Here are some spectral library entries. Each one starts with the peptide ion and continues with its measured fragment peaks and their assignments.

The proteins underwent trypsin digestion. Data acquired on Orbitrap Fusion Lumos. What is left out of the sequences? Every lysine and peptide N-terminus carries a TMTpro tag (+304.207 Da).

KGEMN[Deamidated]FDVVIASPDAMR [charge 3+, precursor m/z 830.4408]
'226.821': 84
'230.169': 25
'233.180': 18
'257.124': 9
'305.213': 26 intact tag
'377.195': 61 y3
'388.287': 24
'434.256': 48
'451.319': 21
'462.295': 20 b3++
'489.279': 35
'527.814': 18 b4++
'541.238': 15
'547.340': 13
'585.327': 91 b5++
'589.274': 17 y5
'590.381': 11
'597.320': 15
'600.809': 10
'658.859': 9 b6++
'659.363': 12 b6++ M+1
'663.015': 14
'668.356': 12
'676.306': 19 y6
'676.383': 35
'676.677': 10
'716.370': 57 b7++
'718.931': 25
'719.424': 31
'733.422': 71
'747.341': 29 y7
'765.907': 44 b8++
'790.119': 100
'806.958': 39
'815.442': 42 b9++
'860.426': 35 y8
'871.479': 47
'918.509': 11
'928.497': 50
'942.989': 15
'953.488': 100
'959.497': 19 y9
'994.517': 19
'1022.531': 28
'1053.902': 37
'1058.555': 57 y10
'1104.107': 19
'1107.113': 25
'1164.587': 41
'1165.084': 72
'1167.094': 33
'1184.672': 22
'1200.622': 10
'1242.186': 9
'1320.658': 72 y12
'1435.689': 14 y13
'1436.686': 19 y13 M+1
'1436.881': 8
'1468.747': 8
'1499.751': 15
'1505.782': 11
'1506.780': 16
'1753.792': 8
'2167.022': 12
Posterior probability: 0.99